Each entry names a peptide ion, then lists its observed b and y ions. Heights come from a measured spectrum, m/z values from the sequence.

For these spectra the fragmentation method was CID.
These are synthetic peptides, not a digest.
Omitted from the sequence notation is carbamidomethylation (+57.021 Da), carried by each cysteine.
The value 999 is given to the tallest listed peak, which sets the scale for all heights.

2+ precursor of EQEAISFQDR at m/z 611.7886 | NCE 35
175.119=2 "y1+"
258.108=12 "b2+"
290.146=26 "y2+"
383.198=3 "y6++"
387.151=10 "b3+"
418.204=78 "y3+"
458.188=17 "b4+"
483.238=14 "y8++"
547.267=5 "y9++"
565.273=129 "y4+"
571.272=91 "b5+"
652.305=999 "y5+"
658.304=15 "b6+"
765.389=189 "y6+"
805.373=6 "b7+"
836.426=76 "y7+"
933.431=6 "b8+"
965.469=79 "y8+"
1048.458=5 "b9+"

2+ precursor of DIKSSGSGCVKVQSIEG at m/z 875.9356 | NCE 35
318.166=19 "y3+"
357.213=41 "b3+"
405.198=21 "y4+"
430.248=18 "y8++"
444.245=81 "b4+"
496.229=33 "b10++"
510.263=15 "y9++"
531.277=98 "b5+"
533.257=95 "y5+"
582.290=25 "y11++"
588.299=80 "b6+"
632.325=92 "y6+"
654.317=22 "y13++"
673.840=158 "b13++"
675.331=90 "b7+"
697.833=63 "y14++"
717.356=159 "b14++"
732.352=61 "b8+"
760.420=613 "y7+"
761.880=588 "y15++"
773.898=704 "b15++"
818.422=999 "y16++"
838.420=709 "b16++"
859.488=126 "y8+"
892.383=61 "b9+"
991.451=270 "b10+"
1019.519=65 "y9+"
1076.541=159 "y10+"
1119.546=269 "b11+"
1163.573=74 "y11+"
1218.615=273 "b12+"
1220.594=185 "y12+"
1307.626=157 "y13+"
1346.673=192 "b13+"
1394.658=367 "y14+"
1433.705=40 "b14+"
1522.753=15 "y15+"
1546.789=25 "b15+"
1635.837=3 "y16+"

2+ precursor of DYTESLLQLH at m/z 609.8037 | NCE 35
269.161=172 "y2+"
279.098=227 "b2+"
312.197=3 "y5++"
380.145=347 "b3+"
397.219=497 "y3+"
420.235=3 "y7++"
470.759=300 "y8++"
509.188=125 "b4+"
510.303=999 "y4+"
552.290=36 "y9++"
596.220=102 "b5+"
623.388=257 "y5+"
709.304=345 "b6+"
710.420=799 "y6+"
822.388=539 "b7+"
839.462=407 "y7+"
940.510=744 "y8+"
950.447=154 "b8+"
1063.531=153 "b9+"

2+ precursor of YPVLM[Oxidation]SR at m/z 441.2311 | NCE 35
175.119=19 "y1+"
261.123=149 "b2+"
262.151=39 "y2+"
311.173=42 "y5++"
359.699=999 "y6++"
360.192=999 "b3+"
409.186=253 "y3+"
473.276=23 "b4+"
522.270=298 "y4+"
620.311=23 "b5+"
621.339=450 "y5+"
707.343=4 "b6+"
718.392=110 "y6+"

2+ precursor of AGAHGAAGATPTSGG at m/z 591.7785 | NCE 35
200.103=2 "b3+"
220.093=14 "y3+"
297.143=2 "b8++"
321.140=5 "y4+"
332.662=4 "b9++"
337.162=22 "b4+"
383.186=5 "b10++"
394.183=18 "b5+"
418.193=999 "y5+"
465.220=40 "b6+"
482.236=31 "b12++"
492.231=8 "y12++"
519.241=231 "y6+"
525.752=450 "b13++"
536.258=85 "b7+"
554.263=203 "b14++"
647.299=18 "y8+"
664.316=187 "b9+"
718.337=21 "y9+"
765.364=983 "b10+"
789.374=1 "y10+"
846.395=19 "y11+"
862.417=6 "b11+"
963.464=39 "b12+"
983.454=3 "y12+"
1050.496=7 "b13+"

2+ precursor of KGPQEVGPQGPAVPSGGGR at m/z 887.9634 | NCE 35
283.176=19 "b3+"
289.162=6 "y3+"
346.183=20 "y4+"
399.217=5 "y9++"
411.235=18 "b4+"
433.215=19 "y5+"
461.243=3 "b9++"
530.268=940 "y6+"
538.280=1 "b11++"
540.278=65 "b5+"
540.283=65 "y12++"
573.799=4 "b12++"
618.328=7 "y14++"
623.333=10 "b13++"
629.337=99 "y7+"
639.346=171 "b6+"
682.849=3 "y15++"
696.367=84 "b7+"
700.374=19 "y8+"
715.375=9 "b15++"
772.397=5 "b17++"
793.420=34 "b8+"
795.405=123 "y17++"
797.426=201 "y9+"
800.908=16 "b18++"
823.916=123 "y18++"
854.448=317 "y10+"
921.479=98 "b9+"
978.500=65 "b10+"
982.506=27 "y11+"
1075.553=8 "b11+"
1079.559=440 "y12+"
1136.581=999 "y13+"
1146.590=74 "b12+"
1235.649=305 "y14+"
1245.659=635 "b13+"
1342.711=8 "b14+"
1364.692=82 "y15+"
1429.743=11 "b15+"
1486.765=10 "b16+"
1492.750=17 "y16+"
1543.786=3 "b17+"
1589.803=8 "y17+"
1600.808=16 "b18+"
1646.824=23 "y18+"

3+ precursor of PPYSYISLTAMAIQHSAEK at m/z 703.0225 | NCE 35
276.155=49 "y2+"
286.145=32 "y5++"
347.193=70 "y3+"
350.175=30 "y6++"
358.176=54 "b3+"
406.717=140 "y7++"
434.225=264 "y4+"
442.235=125 "y8++"
445.208=54 "b4+"
507.755=224 "y9++"
543.274=193 "y10++"
571.283=514 "y5+"
593.798=168 "y11++"
608.271=95 "b5+"
650.340=83 "y12++"
693.856=615 "y13++"
721.356=267 "b6+"
750.398=167 "y14++"
808.388=153 "b7+"
812.426=694 "y7+"
831.930=87 "y15++"
837.421=175 "b15++"
875.446=427 "y16++"
880.937=181 "b16++"
883.463=702 "y8+"
916.456=308 "b17++"
921.472=184 "b8+"
956.977=395 "y17++"
980.977=569 "b18++"
1005.504=999 "y18++"
1014.504=354 "y9+"
1022.519=136 "b9+"
1085.541=183 "y10+"
1093.556=442 "b10+"
1186.589=108 "y11+"
1224.597=67 "b11+"
1295.634=131 "b12+"
1299.673=9 "y12+"
1386.705=6 "y13+"
1408.718=42 "b13+"
1536.777=49 "b14+"

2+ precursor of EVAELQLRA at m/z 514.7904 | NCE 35
229.118=106 "b2+"
244.153=3 "y4++"
246.156=309 "y2+"
300.155=28 "b3+"
300.695=15 "y5++"
359.240=494 "y3+"
365.216=40 "y6++"
400.735=244 "y7++"
429.198=72 "b4+"
450.269=13 "y8++"
470.267=999 "b8++"
487.299=623 "y4+"
542.282=58 "b5+"
600.383=759 "y5+"
670.341=57 "b6+"
729.425=164 "y6+"
783.425=65 "b7+"
800.462=397 "y7+"
899.531=1 "y8+"
939.526=1 "b8+"

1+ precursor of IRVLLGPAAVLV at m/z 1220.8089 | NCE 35
369.261=39 "b3+"
401.276=4 "y4+"
482.345=113 "b4+"
569.366=110 "y6+"
595.429=202 "b5+"
626.387=66 "y7+"
652.450=243 "b6+"
739.471=29 "y8+"
749.503=46 "b7+"
820.540=207 "b8+"
852.555=25 "y9+"
891.577=384 "b9+"
951.624=28 "y10+"
990.646=553 "b10+"
1103.730=999 "b11+"
1107.725=86 "y11+"

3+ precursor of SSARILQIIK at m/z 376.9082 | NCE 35
147.113=165 "y1+"
175.071=124 "b2+"
187.144=11 "y3++"
201.608=1 "b4++"
246.108=8 "b3+"
251.173=19 "y4++"
258.150=25 "b5++"
260.197=38 "y2+"
307.715=30 "y5++"
314.692=104 "b6++"
373.281=4 "y3+"
402.210=17 "b4+"
435.264=69 "b8++"
442.308=115 "y7++"
477.827=999 "y8++"
501.340=226 "y4+"
515.294=35 "b5+"
521.343=593 "y9++"
614.424=30 "y5+"
628.378=20 "b6+"
727.508=6 "y6+"
756.436=21 "b7+"
869.520=14 "b8+"